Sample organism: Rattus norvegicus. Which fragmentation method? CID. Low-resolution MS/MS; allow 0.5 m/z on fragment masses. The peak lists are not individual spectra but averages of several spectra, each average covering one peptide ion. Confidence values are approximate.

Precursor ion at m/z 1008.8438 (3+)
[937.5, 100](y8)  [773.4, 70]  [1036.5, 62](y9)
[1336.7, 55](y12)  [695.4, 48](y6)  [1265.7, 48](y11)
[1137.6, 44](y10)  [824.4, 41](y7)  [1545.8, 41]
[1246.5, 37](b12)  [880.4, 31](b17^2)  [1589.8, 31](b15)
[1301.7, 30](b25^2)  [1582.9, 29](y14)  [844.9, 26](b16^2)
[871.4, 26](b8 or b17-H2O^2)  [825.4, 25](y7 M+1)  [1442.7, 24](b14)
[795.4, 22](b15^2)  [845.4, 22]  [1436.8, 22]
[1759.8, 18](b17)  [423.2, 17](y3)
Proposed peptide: KPTGEMNIASGC[+57.0215]PVFVAQTVLENGTYIK (confidence 90%)
Elemental formula: C133H214N34O42S2
Matched intensity: 82%
Stretches of unproven order: K1-C12, P13-V14, N23-T25, Y26-K28